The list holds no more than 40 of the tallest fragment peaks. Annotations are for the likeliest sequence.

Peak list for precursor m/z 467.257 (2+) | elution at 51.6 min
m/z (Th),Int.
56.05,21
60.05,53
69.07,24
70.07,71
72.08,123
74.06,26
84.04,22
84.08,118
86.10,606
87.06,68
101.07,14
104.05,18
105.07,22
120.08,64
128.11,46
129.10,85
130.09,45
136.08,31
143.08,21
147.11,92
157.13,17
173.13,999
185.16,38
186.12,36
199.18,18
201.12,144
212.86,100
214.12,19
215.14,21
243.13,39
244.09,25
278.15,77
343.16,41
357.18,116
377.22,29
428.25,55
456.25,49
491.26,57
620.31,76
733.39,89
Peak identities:
- 147.11: y1 +K
- 278.15: y2 +M
- 377.22: y3 +V
- 491.26: y4 +N
- 620.31: y5 +E
- 733.39: y6 +I
- 201.12: b2 +SI
- 129.10: y1-H2O
- 130.09: y1-NH3
- 60.05: a1
- 173.13: a2
- 186.12: int(NV-CO)
- 214.12: int(NV)
- 215.14: int(IE-CO)
- 243.13: int(IE)
- 244.09: int(EN)
- 343.16: int(ENV)
- 357.18: int(IEN)
- 456.25: int(IENV)
- 72.08: V immonium
- 84.04: E-H2O immonium
- 84.08: K-NH3 immonium
- 86.10: L/I immonium
- 87.06: N immonium
- 104.05: M immonium
Proposed sequence: SIIENVMK (near certain)
Modified residues: none | Chemical formula: C40H72N10O13S | Monoisotopic mass: 932.5001 Da | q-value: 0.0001 | Source protein: ATP-dependent Clp protease ATP-binding subunit ClpX (clpX, A0A3F3GX74) | Position in protein: 383-390 | Taxon: Fructobacillus tropaeoli | Precursor neutral mass: 932.499 Da | Stretches of unproven order: S1-I2

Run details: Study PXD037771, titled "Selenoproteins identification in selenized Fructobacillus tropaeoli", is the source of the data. The sample comes from Fructobacillus tropaeoli. The enzyme used for digestion was trypsin. The spectra come from Q Exactive HF, and fragmentation was by HCD.